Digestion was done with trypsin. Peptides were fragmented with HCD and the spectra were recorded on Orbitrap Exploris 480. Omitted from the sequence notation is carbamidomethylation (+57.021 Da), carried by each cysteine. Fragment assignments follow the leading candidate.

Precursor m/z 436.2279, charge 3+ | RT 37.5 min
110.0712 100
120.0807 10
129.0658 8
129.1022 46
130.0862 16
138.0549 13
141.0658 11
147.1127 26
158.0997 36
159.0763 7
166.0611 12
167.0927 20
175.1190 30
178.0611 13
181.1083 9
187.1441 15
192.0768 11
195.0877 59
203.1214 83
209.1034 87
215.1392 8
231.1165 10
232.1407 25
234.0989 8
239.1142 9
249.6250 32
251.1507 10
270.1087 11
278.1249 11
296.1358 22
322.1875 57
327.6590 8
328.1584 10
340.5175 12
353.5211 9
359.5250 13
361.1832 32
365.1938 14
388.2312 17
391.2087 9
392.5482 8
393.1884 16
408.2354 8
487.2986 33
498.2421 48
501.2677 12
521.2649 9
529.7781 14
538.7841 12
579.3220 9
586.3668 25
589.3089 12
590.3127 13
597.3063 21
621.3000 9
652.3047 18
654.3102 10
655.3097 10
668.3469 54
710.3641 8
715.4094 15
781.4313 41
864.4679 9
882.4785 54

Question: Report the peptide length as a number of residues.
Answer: The peptide has 12 residues.

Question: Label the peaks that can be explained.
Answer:
- 110.0712: imm. H
- 167.0927: int(GH-CO)
- 175.1190: y1
- 187.1441: int(TI-CO)
- 195.0877: int(GH)
- 203.1214: a2
- 215.1392: int(TI)
- 231.1165: b2
- 232.1407: y2
- 239.1142: int(HT)
- 249.6250: y4^2+
- 278.1249: int(GHT-H2O)
- 296.1358: int(GHT)
- 340.5175: y9^3+
- 359.5250: y10^3+
- 361.1832: y3
- 392.5482: y11^3+
- 498.2421: y4
- 501.2677: y9-H2O^2+
- 529.7781: y10-H2O^2+
- 538.7841: y10^2+
- 597.3063: y5
- 668.3469: y6
- 710.3641: b7
- 781.4313: y7
- 864.4679: y8-H2O
- 882.4785: y8

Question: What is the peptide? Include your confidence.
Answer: MVGHTIAVHEGR
Assignment confidence: 0.99